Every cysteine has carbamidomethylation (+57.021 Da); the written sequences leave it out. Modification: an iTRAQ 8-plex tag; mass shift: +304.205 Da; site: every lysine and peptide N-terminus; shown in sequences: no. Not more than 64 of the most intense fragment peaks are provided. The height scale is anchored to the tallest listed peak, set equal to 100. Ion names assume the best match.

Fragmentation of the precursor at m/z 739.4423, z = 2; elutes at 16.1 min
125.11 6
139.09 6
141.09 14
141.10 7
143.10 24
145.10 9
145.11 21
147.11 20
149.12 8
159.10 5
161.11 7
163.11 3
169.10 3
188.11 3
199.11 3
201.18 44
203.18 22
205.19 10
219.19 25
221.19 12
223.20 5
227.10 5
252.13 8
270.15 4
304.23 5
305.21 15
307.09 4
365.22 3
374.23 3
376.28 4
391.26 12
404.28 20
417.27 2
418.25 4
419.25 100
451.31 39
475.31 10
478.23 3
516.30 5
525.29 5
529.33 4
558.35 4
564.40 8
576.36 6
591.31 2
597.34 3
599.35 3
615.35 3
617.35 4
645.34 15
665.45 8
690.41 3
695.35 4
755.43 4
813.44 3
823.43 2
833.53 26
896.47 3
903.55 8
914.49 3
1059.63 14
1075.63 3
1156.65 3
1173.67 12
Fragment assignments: 451.31 -> y1 | 564.40 -> y2 | 665.45 -> y3 | 833.53 -> y5 | 417.27 -> y5^2 | 1059.63 -> y7 | 419.25 -> b1 | 516.30 -> b2 | 645.34 -> b3 | 813.44 -> b5 | 914.49 -> b6 | 896.47 -> b6-H2O | 391.26 -> a1 | 617.35 -> a3 | 305.21 -> cleaved tag
Top candidate: NPEPATIK
Confidence: near certain, 98%
Chemical formula: C52[13C]14H112N16[15N]2O19; Monoisotopic mass: 1476.8762 Da; Explained intensity: 39%; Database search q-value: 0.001; Protein: Photosystem I reaction center subunit II (psaD, B0JH00); Residues: 125-132; Species: Microcystis aeruginosa

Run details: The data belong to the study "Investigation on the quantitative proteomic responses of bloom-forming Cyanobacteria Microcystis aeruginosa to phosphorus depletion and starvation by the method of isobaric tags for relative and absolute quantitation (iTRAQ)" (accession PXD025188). The sample was sourced from Microcystis aeruginosa. Sample conditions: strain: FACHB-905; material: cells; medium: BG-11 with varied phosphorus; time: 7 days; mixed conditions: phosphorus 5.4 mg/L (2 replicates), 0.054 mg/L (3 replicates), 0 mg/L (3 replicates); fraction: SCX fraction 7. Protein digestion was performed with trypsin. Spectra from Q Exactive HF, fragmentation method HCD.